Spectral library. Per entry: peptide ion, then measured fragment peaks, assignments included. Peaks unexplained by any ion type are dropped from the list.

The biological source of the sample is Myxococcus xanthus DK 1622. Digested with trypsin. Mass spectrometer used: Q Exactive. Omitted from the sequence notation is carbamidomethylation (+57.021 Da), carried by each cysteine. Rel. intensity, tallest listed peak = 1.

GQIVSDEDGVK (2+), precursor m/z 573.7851
[
1. 84.045,0.09 <immonium E-18>
2. 84.081,0.20 <immonium K-17>
3. 86.097,0.55 <immonium L/I>
4. 101.071,0.10 <immonium Q>
5. 129.102,0.37 <y1-18>
6. 130.086,0.08 <y1-17>
7. 147.113,0.19 <y1>
8. 157.097,0.03 <int(GV)>
9. 158.092,0.09 <a2>
10. 169.061,0.26 <b2-17>
11. 186.087,1.00 <b2>
12. 271.177,0.05 <a3>
13. 286.174,0.04 <y3-17>
14. 299.170,0.16 <b3>
15. 303.203,0.15 <y3>
16. 749.331,0.28 <y7>
17. 848.397,0.32 <y8>
18. 961.476,0.10 <y9>
]
Certainty: confident, 99%

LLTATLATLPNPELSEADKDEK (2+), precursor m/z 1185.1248
[
1. 199.181,0.04 <a2>
2. 227.176,0.07 <b2>
3. 258.145,0.03 <y2-18>
4. 268.165,0.08 <int(LTA-18)>
5. 276.156,0.04 <y2>
6. 286.175,0.04 <int(LTA)>
7. 310.213,0.06 <b3-18>
8. 328.223,0.06 <b3>
9. 381.249,0.08 <b4-18>
10. 387.223,0.06 <int(LTAT)>
11. 399.260,0.04 <b4>
12. 482.297,0.17 <b5-18>
13. 500.308,0.10 <b5>
14. 519.280,0.06 <y4>
15. 595.383,0.13 <b6-18>
16. 613.393,0.07 <b6>
17. 634.306,0.04 <y5>
18. 666.418,0.08 <b7-18>
19. 684.428,0.04 <b7>
20. 705.338,0.06 <y6>
21. 767.468,0.19 <b8-18>
22. 785.475,0.05 <b8>
23. 880.555,0.06 <b9-18>
24. 921.415,0.10 <y8>
25. 1034.501,0.08 <y9>
26. 1260.595,0.19 <y11>
27. 1374.650,0.03 <y12>
28. 1453.689,0.06 <y13-18>
29. 1454.671,0.07 <y13-17>
30. 1471.691,1.00 <y13>
31. 1584.774,0.15 <y14>
32. 1685.822,0.21 <y15>
33. 1756.861,0.22 <y16>
34. 1869.941,0.06 <y17>
]
Certainty: confident, 99%

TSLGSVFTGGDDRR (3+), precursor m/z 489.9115
[
1. 120.081,0.35 <immonium F>
2. 161.092,0.55 <a2>
3. 171.076,0.12 <b2-18>
4. 175.119,0.32 <y1>
5. 189.087,0.35 <b2>
6. 226.118,0.22 <int(GSV-18)>
7. 244.129,0.08 <int(GSV)>
8. 258.145,0.11 <int(SLG)>
9. 284.161,0.09 <b3-18>
10. 331.220,0.30 <y2>
11. 388.686,0.08 <y7^2>
12. 446.248,0.08 <y3>
13. 453.214,0.09 <y8-18^2>
14. 462.220,0.24 <y8^2>
15. 511.754,0.14 <y9^2>
16. 555.270,0.21 <y10^2>
17. 574.778,0.10 <y11-18^2>
18. 583.782,1.00 <y11^2>
19. 640.324,0.59 <y12^2>
20. 683.839,0.20 <y13^2>
21. 734.362,0.09 <precursor^2>
22. 759.338,0.08 <y7-17>
]
Certainty: confident, 99%

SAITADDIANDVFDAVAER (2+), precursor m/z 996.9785
[
1. 159.077,0.08 <b2>
2. 173.092,0.09 <int(TA)>
3. 175.119,0.34 <y1>
4. 215.140,0.13 <int(IT)>
5. 272.161,0.24 <b3>
6. 286.177,0.08 <int(AIT)>
7. 355.197,0.09 <b4-18>
8. 373.209,0.15 <b4>
9. 375.199,0.41 <y3>
10. 403.147,0.24 <int(TADD)>
11. 426.237,0.07 <b5-18>
12. 474.269,0.08 <y4>
13. 545.304,0.40 <y5>
14. 660.332,0.09 <y6>
15. 674.300,0.13 <b7>
16. 807.399,0.38 <y7>
17. 906.473,0.24 <y8>
18. 1021.501,0.32 <y9>
19. 1135.535,0.48 <y10>
20. 1206.576,1.00 <y11>
21. 1434.700,0.25 <y13>
22. 1549.714,0.44 <y14>
23. 1620.769,0.10 <y15>
24. 1721.812,0.13 <y16>
]
Certainty: confident, 99%